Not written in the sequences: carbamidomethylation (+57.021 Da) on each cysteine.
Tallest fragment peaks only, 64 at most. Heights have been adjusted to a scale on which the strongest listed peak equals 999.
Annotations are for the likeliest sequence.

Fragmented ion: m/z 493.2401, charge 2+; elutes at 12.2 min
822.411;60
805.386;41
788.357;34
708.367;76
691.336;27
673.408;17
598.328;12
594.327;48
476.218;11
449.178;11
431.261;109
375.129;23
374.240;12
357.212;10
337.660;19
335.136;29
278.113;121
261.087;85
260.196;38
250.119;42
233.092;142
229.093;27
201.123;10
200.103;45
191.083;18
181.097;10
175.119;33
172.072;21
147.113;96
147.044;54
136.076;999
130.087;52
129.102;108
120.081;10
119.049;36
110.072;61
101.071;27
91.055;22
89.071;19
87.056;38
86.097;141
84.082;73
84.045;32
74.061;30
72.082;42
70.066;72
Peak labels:
y1 +K	147.113
y2 +L	260.196
y3 +N	374.240
y4 +G	431.261
y5 +Y	594.327
y6 +N	708.367
y7 +N	822.411
b2 +YN	278.113
y1-H2O	129.102
y1-NH3	130.087
y3-NH3	357.212
y6-NH3	691.336
y7-NH3	805.386
b2-NH3	261.087
b3-NH3	375.129
a2	250.119
int(GN)	172.072
int(NN)	229.093
int(NYG)	335.136
int(NNYG)	449.178
imm K-NH3	84.082
imm L/I	86.097
imm N	87.056
imm Y	136.076
Interpretation: YNNYGNLK (confidence 99%)
Modifications: none
Molecular formula: C44H64N12O14
Monoisotopic mass: 984.4665 Da
Precursor mass error: -0.9 ppm
Bond coverage: 7 of 7
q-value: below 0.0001
Protein: Succinate dehydrogenase cytochrome b558 subunit (sdhC, Q1DDE1)
Species: Myxococcus xanthus
Observed mass: 984.466 Da
Residues the ladder does not order: none

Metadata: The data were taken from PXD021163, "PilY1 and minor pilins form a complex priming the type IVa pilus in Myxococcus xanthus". Taxon: Myxococcus xanthus DK 1622. Recorded for this sample: strain: DK1622 derivative. Enzymatic digestion was performed using trypsin. The instrument used was Q Exactive.